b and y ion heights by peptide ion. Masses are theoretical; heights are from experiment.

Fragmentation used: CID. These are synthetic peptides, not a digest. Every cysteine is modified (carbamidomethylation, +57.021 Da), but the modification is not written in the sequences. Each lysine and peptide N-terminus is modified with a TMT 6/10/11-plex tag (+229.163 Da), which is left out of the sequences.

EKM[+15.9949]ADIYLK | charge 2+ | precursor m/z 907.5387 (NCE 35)
359.2128   4 <b1>; 376.2757   25 <y1>; 489.3598   14 <y2>
525.2887   2 <b5++>; 549.8069   2 <y7++>; 581.8307   2 <b6++>
652.4232   15 <y3>; 663.3624   8 <b7++>; 716.4707   9 <b2>
719.9044   6 <b8++>; 728.4359   23 <y8++>; 765.5072   100 <y4>
863.5061   7 <b3>; 880.5341   7 <y5>; 934.5432   2 <b4>
951.5712   8 <y6>; 1049.5702   50 <b5>; 1098.6067   6 <y7>
1162.6542   9 <b6>; 1325.7175   6 <b7>; 1438.8016   13 <b8>
1455.8645   3 <y8>

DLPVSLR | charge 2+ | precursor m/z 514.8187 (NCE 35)
175.1190   31 <y1>; 288.2030   6 <y2>; 345.1971   83 <b1>
375.2350   5 <y3>; 458.2812   50 <b2>; 474.3035   3 <y4>
555.3340   8 <b3>; 571.3562   46 <y5>; 654.4024   62 <b4>
684.4403   100 <y6>; 741.4344   57 <b5>; 854.5185   34 <b6>

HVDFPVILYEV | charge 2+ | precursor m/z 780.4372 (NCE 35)
247.1288   2 <y2>; 410.1922   5 <y3>; 413.2265   2 <b5++>
462.7607   8 <b6++>; 519.3027   40 <b7++>; 523.2762   5 <y4>
575.8447   67 <b8++>; 581.3245   3 <b3>; 636.3603   5 <y5>
657.3764   35 <b9++>; 721.8977   100 <b10++>; 728.3929   11 <b4>
735.4287   2 <y6>; 832.4815   4 <y7>; 924.5141   13 <b6>
1037.5981   23 <b7>; 1150.6823   25 <b8>; 1313.7455   7 <b9>

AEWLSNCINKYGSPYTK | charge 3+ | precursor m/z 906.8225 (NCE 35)
301.2073   7 <b1>; 376.2757   22 <y1>; 430.2499   37 <b2>
477.3234   18 <y2>; 616.3292   38 <b3>; 640.3867   6 <y3>
701.4108   18 <y8++>; 729.4133   32 <b4>; 737.4395   100 <y4>
758.4322   32 <y9++>; 814.9742   10 <y10++>; 816.4453   22 <b5>
824.4716   47 <y5>; 837.9555   54 <b10++>; 881.4930   68 <y6>
894.9896   12 <y11++>; 919.4872   32 <b11++>; 930.4882   10 <b6>
947.9979   54 <b12++>; 952.0110   12 <y12++>; 991.5139   97 <b13++>
995.5270   66 <y13++>; 1040.0403   3 <b14++>; 1044.5563   43 <y7>
1052.0691   43 <y14++>; 1090.5189   13 <b7>; 1121.5720   15 <b15++>
1145.1088   66 <y15++>; 1172.0958   9 <b16++>; 1203.6029   16 <b8>
1209.6300   28 <y16++>; 1317.6459   12 <b9>; 1401.8142   4 <y8>
1515.8572   6 <y9>; 1674.9038   3 <b10>; 1837.9672   1 <b11>